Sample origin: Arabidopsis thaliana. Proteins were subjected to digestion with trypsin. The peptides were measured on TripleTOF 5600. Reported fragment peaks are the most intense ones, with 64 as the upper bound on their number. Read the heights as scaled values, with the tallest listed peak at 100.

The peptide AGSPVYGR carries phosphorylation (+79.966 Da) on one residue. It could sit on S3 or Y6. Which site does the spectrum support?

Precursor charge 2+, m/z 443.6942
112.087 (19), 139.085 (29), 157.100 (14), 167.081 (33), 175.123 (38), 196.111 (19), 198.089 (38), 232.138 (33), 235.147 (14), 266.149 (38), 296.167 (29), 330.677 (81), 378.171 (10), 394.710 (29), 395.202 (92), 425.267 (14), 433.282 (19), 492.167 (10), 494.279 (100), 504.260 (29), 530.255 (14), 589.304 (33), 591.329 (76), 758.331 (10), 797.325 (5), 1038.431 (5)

Result: site S3, AGS[+79.9663]PVYGR. The evidence from y3 at 395.202, y4 at 494.279 and y5 at 591.329 fits S3 and not Y6.

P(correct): 0.99
Fragment matches: y2 (232.14), y3 (395.20), y4 (494.28), y5 (591.33), y5++ (296.17), y6 (758.33), y3-NH3 (378.17), y6-H3PO4++ (330.68), y7-H2O (797.33), b3-H3PO4 (198.09), p-H3PO4++ (394.71), immonium R-NH3 (112.09)